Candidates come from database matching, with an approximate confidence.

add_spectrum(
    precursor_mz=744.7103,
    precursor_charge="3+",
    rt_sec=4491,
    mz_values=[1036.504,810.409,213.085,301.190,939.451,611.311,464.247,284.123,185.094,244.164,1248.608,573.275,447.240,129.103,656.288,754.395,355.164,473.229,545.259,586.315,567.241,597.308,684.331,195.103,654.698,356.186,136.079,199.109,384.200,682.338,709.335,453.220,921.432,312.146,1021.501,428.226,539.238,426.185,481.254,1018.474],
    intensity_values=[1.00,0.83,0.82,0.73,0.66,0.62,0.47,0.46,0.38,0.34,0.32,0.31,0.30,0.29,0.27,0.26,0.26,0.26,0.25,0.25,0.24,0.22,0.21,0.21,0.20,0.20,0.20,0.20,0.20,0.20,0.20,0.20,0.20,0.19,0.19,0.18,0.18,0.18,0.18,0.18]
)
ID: VATNSGLELVPDPEGAAFYGPK - probable
Mods: none
Chemical formula: C101H154N24O33
Calculated mass: 2231.1110 Da
Matched intensity: 47%
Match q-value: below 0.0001
Matched peaks: 1036.50 -> y10 | 810.41 -> y8 | 213.09 -> int(PD) | 939.45 -> y9 | 611.31 -> y5 | 464.25 -> y4 | 284.12 -> int(PEG) | 244.16 -> y2 | 129.10 -> y1-H2O | 473.23 -> b5 | 567.24 -> int(PDPEGA) | 921.43 -> y9-H2O

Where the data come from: In terms of species, the sample is from Corynebacterium glutamicum ATCC 13032. Enzyme used for proteolysis: trypsin. The spectra were recorded on TripleTOF 6600.